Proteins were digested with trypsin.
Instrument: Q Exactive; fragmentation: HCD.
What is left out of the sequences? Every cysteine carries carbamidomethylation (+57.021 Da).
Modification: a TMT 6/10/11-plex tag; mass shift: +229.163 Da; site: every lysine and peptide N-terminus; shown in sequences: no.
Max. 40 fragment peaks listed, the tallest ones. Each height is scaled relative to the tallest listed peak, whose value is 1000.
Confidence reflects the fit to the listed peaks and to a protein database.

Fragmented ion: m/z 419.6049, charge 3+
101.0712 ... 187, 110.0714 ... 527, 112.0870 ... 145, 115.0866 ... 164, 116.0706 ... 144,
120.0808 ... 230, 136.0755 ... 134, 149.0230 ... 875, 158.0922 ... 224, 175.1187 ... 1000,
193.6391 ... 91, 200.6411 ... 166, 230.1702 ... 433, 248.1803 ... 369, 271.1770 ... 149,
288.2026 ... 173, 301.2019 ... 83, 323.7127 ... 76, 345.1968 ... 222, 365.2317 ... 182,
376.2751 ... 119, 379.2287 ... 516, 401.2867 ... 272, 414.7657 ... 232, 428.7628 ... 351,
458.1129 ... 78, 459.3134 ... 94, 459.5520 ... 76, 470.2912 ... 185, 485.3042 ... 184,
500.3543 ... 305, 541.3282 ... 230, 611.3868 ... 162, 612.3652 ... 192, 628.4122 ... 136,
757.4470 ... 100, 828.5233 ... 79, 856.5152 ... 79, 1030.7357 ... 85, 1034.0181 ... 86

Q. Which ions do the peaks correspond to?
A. y1 +R 175.1187; y2 +I 288.2026; y3 +L 401.2867; y4 +V 500.3543; y5 +Q 628.4122; b1++ +R 193.6391; b5 757.4470; b5++ 379.2287; b6 +V 856.5152; b6++ 428.7628; b7++ +L 485.3042; y1-NH3 158.0922; y2-NH3 271.1770; b2-NH3 470.2912; b3-NH3 541.3282; b4-H2O 611.3868; b4-NH3 612.3652; a6 828.5233; imm Q 101.0712; imm R-NH3 112.0870; intact tag 230.1702

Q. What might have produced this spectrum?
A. RTAAQVLIR - 99%

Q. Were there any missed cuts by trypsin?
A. 1 left uncut: after R1.

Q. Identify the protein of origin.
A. aldose reductase (Akr1b10, Q8BIV6), residues 243 to 251.

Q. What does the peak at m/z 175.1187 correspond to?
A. m/z 175.1187 represents y1, namely the last residue (R), charge 1+.